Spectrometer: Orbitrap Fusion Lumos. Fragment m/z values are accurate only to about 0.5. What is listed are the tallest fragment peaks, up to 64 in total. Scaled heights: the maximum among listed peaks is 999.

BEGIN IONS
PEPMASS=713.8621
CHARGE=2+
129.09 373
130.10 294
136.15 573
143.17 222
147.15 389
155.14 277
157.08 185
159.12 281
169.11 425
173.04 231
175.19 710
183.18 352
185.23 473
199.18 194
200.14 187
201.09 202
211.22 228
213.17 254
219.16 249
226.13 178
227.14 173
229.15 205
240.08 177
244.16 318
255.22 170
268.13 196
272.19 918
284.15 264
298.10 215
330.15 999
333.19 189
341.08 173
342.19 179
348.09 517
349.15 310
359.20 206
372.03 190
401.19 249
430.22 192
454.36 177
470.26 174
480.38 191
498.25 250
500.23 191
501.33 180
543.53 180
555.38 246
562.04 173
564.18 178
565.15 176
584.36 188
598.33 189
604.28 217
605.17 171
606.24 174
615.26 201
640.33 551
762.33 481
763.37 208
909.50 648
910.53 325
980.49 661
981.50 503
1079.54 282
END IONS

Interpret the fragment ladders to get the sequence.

The precursor m/z of 713.8621 at charge 2+ translates to a neutral mass of 1425.710 Da.

Reading the y ions from the C-terminus, with water plus a proton (19.018) as the start:
y1 175.19: +156.17 = R
y3 359.20: +184.01 = a gap (could be A + L/I, or P + S, in either order)
y4 430.22: +71.02 = A
y5 501.33: +71.11 = A
y6 615.26: +113.93 = N
y7 762.33: +147.07 = F
y8 909.50: +147.17 = F
y9 980.49: +70.99 = A
y10 1079.54: +99.05 = V
Subtract the last y ion from the whole peptide (MH+): 347.18 = an open gap

For the b series, read from the N-terminus and start from a proton (1.007):
b2 201.09: +200.08 = a gap (could be A + E, or C + P, or L/I + S, or T + V, in either order)
b3 348.09: +147.00 = tentatively F, or M(+15.99)

The steps fix {200.08}{147.00}VAFFNAA{184.01}R, where a mass stands for residues that they leave open.

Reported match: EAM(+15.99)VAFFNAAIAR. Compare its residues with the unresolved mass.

The gap of 200.08 is EA, calculated 200.080.
The gap of 147.00 is M(+15.99), calculated 147.035.
The gap of 184.01 is IA, calculated 184.121.
Its calculated mass is 1425.707 Da, and the precursor gives 1425.710.

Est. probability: 0.99
Fragment annotation: y1 +R (175.19), y3 +IA (359.20), y4 +A (430.22), y5 +A (501.33), y6 +N (615.26), y7 +F (762.33), y8 +F (909.50), y9 +A (980.49), y10 +V (1079.54), b2 +EA (201.09), b3 +M(+15.99) (348.09), y1-H2O (157.08), y3-NH3 (342.19), y6-NH3 (598.33), b3-H2O (330.15), b5-H2O (500.23), a2 (173.04), y7 M+1 (763.37), y8 M+1 (910.53), y9 M+1 (981.50)